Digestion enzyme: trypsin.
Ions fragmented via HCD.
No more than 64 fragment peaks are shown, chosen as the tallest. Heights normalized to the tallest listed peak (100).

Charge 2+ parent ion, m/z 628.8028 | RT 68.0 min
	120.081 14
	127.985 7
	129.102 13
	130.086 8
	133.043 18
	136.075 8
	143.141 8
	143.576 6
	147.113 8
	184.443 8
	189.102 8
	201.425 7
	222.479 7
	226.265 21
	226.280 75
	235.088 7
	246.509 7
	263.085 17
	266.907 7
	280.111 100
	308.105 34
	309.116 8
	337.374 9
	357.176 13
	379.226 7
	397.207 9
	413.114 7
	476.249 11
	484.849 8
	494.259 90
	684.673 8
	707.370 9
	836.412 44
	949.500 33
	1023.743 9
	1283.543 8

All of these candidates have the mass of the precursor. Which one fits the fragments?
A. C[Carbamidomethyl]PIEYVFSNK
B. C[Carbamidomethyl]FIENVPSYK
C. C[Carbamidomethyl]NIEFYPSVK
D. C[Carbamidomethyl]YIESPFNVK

(B)
Matched fragment ions of the b and y series: 1 for A, 7 for B, 1 for C and 1 for D.

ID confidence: 0.99
Explained peaks: immonium F at 120.081; y1-18 at 129.102; y1-17 at 130.086; a1 at 133.043; immonium Y at 136.075; y1 at 147.113; a2 at 280.111; b2 at 308.105; IEN internal at 357.176; y3 at 397.207; y4-18 at 476.249; y4 at 494.259; y6 at 707.370; y7 at 836.412; y8 at 949.500